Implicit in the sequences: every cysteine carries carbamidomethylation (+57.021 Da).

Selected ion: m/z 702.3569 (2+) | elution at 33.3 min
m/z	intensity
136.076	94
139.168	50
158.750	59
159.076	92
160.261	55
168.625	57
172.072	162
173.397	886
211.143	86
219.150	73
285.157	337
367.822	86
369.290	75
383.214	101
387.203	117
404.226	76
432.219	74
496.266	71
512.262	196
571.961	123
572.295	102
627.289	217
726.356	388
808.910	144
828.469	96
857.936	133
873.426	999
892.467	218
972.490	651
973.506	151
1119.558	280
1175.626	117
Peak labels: y3 = 383.214; y4 = 512.262; y5 = 627.289; y6 = 726.356; y7 = 873.426; y8 = 972.490; y9 = 1119.558; b2 = 172.072; b3 = 285.157; b4 = 432.219; b8 = 892.467
Leading candidate: GNLFVFVDEAHR 99%
Elemental formula: C64H94N18O18; Calculated mass: 1402.6993 Da; Mass error: -0.1 ppm; Matched intensity: 57%; Bond coverage: 8 of 11; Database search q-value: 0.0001; Protein match: Type I restriction enzyme endonuclease subunit (hsdR, A0A0D8FU28); Residues: 384-395; Precursor neutral mass: 1402.699 Da; Order not shown by the fragments: G1-N2, A10-R12

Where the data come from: The sample comes from Ferrimicrobium acidiphilum DSM 19497. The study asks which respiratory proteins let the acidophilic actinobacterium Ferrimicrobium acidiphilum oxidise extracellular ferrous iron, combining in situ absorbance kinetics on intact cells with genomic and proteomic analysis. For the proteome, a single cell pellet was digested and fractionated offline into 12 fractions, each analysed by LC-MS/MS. Experimental condition: run type: fraction series; strain: DSM 19497; material: cells; fraction: basic reverse phase fraction 11. The peptides result from digestion with trypsin. MS2 spectra: HCD, acquired on Orbitrap Fusion.